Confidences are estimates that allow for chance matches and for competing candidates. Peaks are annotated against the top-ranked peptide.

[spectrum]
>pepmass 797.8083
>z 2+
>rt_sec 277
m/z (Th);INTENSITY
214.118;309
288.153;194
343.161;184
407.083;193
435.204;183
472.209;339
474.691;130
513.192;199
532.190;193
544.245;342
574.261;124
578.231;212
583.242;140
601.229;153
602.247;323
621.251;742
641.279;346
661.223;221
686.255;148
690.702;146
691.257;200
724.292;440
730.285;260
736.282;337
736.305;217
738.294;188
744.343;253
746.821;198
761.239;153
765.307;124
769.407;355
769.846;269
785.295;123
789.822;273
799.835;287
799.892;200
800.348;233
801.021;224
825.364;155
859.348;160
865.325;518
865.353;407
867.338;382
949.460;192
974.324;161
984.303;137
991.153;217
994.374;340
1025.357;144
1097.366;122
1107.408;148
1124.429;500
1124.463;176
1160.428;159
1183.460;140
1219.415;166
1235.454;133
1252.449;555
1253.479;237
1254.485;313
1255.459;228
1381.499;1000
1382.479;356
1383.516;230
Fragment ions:
y3	435.204
y6	736.282
y7	865.325
y8	994.374
y10	1252.449
y11	1381.499
y11^2+	691.257
b2	214.118
b3	343.161
b4	472.209
b6	730.285
b7	859.348
b10	1160.428
b12^2+	724.292
y10-NH3	1235.454
b5-H2O	583.242
Interpretation: [Carbamidomethyl]-GVEEEEEDGEMRE
Confidence: leaning, 70%
Neutral mass: 1593.602 Da

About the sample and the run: Biological source: Mus musculus. Experimental condition: material: sperm; genotype: Lrrc23 knockout; extract: urea lysate, trypsin digest. Peptides were generated by digestion with trypsin. Measurements were performed with timsTOF Pro as the instrument.